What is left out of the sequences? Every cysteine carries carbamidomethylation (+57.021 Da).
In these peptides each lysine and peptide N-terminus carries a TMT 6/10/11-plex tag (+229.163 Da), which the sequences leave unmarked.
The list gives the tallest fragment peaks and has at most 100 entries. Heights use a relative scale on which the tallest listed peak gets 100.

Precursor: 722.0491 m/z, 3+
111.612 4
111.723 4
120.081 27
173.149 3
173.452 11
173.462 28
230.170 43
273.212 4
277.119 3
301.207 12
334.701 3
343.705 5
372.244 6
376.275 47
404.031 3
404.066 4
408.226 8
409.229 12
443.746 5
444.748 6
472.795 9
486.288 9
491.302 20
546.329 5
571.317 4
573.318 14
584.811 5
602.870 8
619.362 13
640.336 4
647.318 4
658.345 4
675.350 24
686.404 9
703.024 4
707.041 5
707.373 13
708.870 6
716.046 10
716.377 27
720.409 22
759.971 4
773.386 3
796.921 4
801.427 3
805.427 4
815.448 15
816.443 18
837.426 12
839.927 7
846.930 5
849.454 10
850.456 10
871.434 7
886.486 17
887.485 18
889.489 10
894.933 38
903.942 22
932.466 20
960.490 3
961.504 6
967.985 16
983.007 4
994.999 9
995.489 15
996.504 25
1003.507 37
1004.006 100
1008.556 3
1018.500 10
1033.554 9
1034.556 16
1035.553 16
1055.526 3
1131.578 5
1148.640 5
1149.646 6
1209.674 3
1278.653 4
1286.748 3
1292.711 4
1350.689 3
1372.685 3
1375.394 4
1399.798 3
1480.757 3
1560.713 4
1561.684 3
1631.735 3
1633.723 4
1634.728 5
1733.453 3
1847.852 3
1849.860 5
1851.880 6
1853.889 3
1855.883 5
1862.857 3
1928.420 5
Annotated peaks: [(376.275, "y1+ +K"), (491.302, "y2+ +D"), (619.362, "y3+ +Q"), (720.409, "y4+ +T"), (871.434, "y5+ +E[+21.9819]"), (1018.500, "y6+ +F"), (1131.578, "y7+ +I"), (1278.653, "y8+ +F"), (675.350, "y9++ +A"), (839.927, "y12++ +SLE"), (932.466, "y14++ +AN"), (301.207, "b1+ +A"), (372.244, "b2+ +A"), (486.288, "b3+ +N"), (573.318, "b4+ +S"), (686.404, "b5+ +L"), (815.448, "b6+ +E"), (886.486, "b7+ +A"), (1033.554, "b8+ +F"), (273.212, "a1+"), (716.046, "precursor-H2O+++"), (716.377, "precursor-NH3+++"), (408.226, "int. FIF"), (120.081, "F immonium"), (230.170, "whole tag"), (887.485, "b7+ isotope")]
Best match: AANSLEAFIFETQDK with a sodium ion in place of a proton (+21.982 Da); the site is not settled (probable, 90%)
Protein: Hypoxia up-regulated protein 1 (HYOU1, Q9Y4L1) | Position in protein: 739-753 | Precursor neutral mass: 2163.125 Da

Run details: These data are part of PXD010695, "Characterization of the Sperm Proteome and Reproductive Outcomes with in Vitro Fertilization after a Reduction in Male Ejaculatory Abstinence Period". Organism of origin: Homo sapiens. Recorded for this sample: material: sperm from semen; clinical group: normal. For digestion, trypsin was used. Fragmentation was carried out by HCD, with Orbitrap Fusion as the instrument.